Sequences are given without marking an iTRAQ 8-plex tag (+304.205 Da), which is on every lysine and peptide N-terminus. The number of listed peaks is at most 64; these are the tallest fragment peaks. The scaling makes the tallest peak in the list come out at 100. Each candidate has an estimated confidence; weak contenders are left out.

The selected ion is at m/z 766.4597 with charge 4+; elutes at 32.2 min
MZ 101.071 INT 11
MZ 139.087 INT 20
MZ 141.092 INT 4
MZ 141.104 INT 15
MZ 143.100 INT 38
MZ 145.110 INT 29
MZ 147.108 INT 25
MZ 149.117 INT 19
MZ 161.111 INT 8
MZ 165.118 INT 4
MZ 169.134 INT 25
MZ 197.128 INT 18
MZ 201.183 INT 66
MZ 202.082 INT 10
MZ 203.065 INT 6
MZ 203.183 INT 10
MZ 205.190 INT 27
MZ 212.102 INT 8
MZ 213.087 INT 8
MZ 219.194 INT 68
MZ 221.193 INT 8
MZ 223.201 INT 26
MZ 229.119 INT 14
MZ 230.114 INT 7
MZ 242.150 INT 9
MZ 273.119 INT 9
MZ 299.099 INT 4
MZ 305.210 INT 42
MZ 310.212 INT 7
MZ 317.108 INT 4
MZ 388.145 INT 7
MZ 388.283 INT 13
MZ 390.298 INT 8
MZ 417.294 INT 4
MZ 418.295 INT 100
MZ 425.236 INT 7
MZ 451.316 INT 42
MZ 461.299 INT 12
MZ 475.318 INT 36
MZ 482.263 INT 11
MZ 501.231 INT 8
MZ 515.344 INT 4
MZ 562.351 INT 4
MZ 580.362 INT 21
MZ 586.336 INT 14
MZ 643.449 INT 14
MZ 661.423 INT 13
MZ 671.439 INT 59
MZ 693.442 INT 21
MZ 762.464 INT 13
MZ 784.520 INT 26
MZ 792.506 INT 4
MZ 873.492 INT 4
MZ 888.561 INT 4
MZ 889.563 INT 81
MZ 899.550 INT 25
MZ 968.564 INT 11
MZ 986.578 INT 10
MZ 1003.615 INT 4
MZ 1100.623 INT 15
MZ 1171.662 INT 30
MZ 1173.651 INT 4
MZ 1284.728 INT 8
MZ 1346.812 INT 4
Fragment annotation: 451.32 y1 +K | 580.36 y2 +E | 693.44 y3 +L | 792.51 y4 +V | 889.56 y5 +P | 418.30 b1 +I | 475.32 b2 +G | 671.44 b4 +PV | 784.52 b5 +L | 899.55 b6 +D | 986.58 b7 +S | 1100.62 b8 +N | 1171.66 b9 +A | 1284.73 b10 +L | 562.35 y2-H2O | 968.56 b7-H2O | 390.30 a1 | 169.13 internal PV-CO | 197.13 internal PV | 202.08 internal SN | 203.07 internal DS | 212.10 internal QT-H2O | 229.12 internal LD | 230.11 internal QT | 242.15 internal LQ | 273.12 internal SNA | 299.10 internal DSN-H2O | 310.21 internal PVL | 317.11 internal DSN | 388.15 internal DSNA | 425.24 internal PVLD | 762.46 internal TEVK | 101.07 Q immonium | 305.21 cleaved tag
First choice: IGPVLDSNALQTEVKPVLEK
Chance of being right: 99%
Modified residues: only the fixed ones
Formula: C117[13C]21H236N33[15N]3O40
Precursor mass error: -1.9 ppm
Matched intensity: 59%
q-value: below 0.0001
Precursor neutral mass: 3061.810 Da
Residues the ladder does not order: P3-V4, Q11-K15

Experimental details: Source organism: Acanthochromis polyacanthus. Experimental condition: material: whole brain; time: juvenile, 5 weeks old; extract: protein, tryptic peptides, SCX fractionated; mixed channels: control and elevated CO2 (short-term, long-term, inter-generational) for sensitive and tolerant parental phenotypes. Proteolytic enzyme: trypsin. Source instrument: Q Exactive HF.